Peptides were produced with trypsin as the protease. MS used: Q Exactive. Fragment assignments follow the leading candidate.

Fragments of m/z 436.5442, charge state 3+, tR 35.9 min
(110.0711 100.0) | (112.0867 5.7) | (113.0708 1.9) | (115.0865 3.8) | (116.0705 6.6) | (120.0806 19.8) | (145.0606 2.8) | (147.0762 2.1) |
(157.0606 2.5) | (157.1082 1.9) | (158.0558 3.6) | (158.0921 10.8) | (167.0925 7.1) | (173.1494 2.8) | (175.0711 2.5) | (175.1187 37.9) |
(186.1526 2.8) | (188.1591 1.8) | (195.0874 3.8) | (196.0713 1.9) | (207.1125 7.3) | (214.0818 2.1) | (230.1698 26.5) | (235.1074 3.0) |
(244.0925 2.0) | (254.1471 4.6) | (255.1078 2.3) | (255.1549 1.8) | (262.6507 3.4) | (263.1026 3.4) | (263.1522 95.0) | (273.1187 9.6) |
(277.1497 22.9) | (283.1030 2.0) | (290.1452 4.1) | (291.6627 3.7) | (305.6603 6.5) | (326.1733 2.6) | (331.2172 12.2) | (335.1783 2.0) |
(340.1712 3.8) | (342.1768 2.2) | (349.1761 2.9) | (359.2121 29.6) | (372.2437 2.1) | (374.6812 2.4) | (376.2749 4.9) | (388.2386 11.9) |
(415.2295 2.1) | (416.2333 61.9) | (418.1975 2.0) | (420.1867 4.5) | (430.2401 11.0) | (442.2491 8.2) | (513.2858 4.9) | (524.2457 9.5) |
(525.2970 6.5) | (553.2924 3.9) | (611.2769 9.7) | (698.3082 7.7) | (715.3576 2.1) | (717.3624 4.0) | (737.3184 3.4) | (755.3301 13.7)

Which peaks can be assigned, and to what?
175.1187	y1
290.1452	y2
524.2457	y4
611.2769	y5
698.3082	y6
755.3301	y7
359.2121	b1
416.2333	b2
553.2924	b3
277.1497	b3^2
305.6603	b4^2
349.1761	b5^2
157.1082	y1-H2O
158.0921	y1-NH3
273.1187	y2-NH3
420.1867	y3-NH3
737.3184	y7-H2O
340.1712	b5-H2O^2
331.2172	a1
388.2386	a2
525.2970	a3
145.0606	internal GS
147.0762	internal SS-CO
157.0606	internal SS-H2O
167.0925	internal GH-CO
175.0711	internal SS
195.0874	internal GH
207.1125	internal SF-CO
235.1074	internal SF
263.1026	internal FD
110.0711	imm H
112.0867	imm R-NH3
120.0806	imm F
230.1698	whole tag

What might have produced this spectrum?
(tmt)-EGHGSSSFDR - almost certain